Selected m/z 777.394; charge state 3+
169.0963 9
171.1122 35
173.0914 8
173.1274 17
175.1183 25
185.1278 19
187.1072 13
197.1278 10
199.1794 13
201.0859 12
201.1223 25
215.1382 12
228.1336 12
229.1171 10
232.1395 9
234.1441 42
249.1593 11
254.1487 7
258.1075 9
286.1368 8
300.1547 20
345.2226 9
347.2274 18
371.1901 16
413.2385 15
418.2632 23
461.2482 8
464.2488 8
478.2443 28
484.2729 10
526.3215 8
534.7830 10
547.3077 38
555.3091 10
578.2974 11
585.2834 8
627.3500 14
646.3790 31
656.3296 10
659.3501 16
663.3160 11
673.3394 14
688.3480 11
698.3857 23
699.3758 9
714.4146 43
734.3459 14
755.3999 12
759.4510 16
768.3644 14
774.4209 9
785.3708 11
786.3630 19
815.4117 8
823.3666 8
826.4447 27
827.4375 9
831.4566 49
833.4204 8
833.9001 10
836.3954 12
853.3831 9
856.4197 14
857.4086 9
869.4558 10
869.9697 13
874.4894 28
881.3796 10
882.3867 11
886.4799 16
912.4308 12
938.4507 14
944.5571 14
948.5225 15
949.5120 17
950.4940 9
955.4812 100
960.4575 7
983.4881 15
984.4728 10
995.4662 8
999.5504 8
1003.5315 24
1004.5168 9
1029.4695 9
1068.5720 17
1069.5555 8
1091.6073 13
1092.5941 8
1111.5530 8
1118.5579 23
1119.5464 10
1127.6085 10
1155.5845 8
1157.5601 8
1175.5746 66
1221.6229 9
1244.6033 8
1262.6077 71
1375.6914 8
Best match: VAEAK[Carbamidomethyl]AAGAELSGDEDLVEAISK [70%] / something unlisted [30%]
Ions assigned: {"955.4812": "b_10", "1262.6077": "y_12", "1175.5746": "y_11", "234.1441": "y_2", "547.3077": "y_5", "171.1122": "b_2", "646.3790": "y_6", "874.4894": "y_8", "478.2443": "b_10++", "826.4447": "b_9", "201.1223": "y_4-NH3++", "1003.5315": "y_9", "698.3857": "b_7", "418.2632": "y_4", "1118.5579": "y_10", "300.1547": "b_3", "185.1278": "int(AI)", "786.3630": "b_16++", "347.2274": "y_3", "1068.5720": "b_11", "371.1901": "b_4", "759.4510": "y_7", "983.4881": "b_20-H2O++", "413.2385": "int(LVEA)", "627.3500": "b_6", "938.4507": "b_10-NH3", "201.0859": "int(AE)", "755.3999": "b_8", "688.3480": "y_13++", "578.2974": "b_12++", "229.1171": "int(DL)", "534.7830": "b_11++", "833.9001": "b_17-H2O++", "1127.6085": "a_12", "258.1075": "int(GAE)", "1157.5601": "y_11-H2O", "1375.6914": "y_13", "1244.6033": "y_12-H2O", "1155.5845": "b_12", "173.0914": "int(AE-CO)"}

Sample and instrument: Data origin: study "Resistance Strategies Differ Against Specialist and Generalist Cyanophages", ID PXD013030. Digestion enzyme: trypsin. Fragmentation by HCD; spectra measured on Q Exactive.